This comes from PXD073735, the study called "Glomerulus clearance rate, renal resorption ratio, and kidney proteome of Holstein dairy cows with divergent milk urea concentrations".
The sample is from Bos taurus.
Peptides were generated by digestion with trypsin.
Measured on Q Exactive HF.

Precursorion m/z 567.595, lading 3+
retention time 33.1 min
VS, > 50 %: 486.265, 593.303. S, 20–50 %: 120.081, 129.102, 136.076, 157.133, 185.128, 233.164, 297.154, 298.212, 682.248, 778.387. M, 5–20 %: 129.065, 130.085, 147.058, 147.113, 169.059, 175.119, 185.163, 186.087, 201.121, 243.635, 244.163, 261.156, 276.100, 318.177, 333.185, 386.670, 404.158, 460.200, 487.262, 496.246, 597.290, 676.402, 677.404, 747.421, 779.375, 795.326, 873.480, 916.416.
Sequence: M[+15.9949]QQYDLQGQPYGTR
Estimated probability: 0.99
Modified residues: oxidation on M1; Elemental formula: C72H109N21O25S; Calculated monoisotopic mass: 1699.7624 Da; Matched intensity: 38%; Bond coverage: 9 of 13; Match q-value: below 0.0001; Protein: BOS complex subunit NCLN (NCLN, A0AAA9TFI9); Neutral mass: 1699.763 Da
Annotated peaks:
136.076,imm(Y)
175.119,y1
276.100,b2
297.154,y5^2
333.185,y3
404.158,b3
496.246,y4
593.303,y5
682.248,b5
778.387,y7
795.326,b6
916.416,b8-CH4SO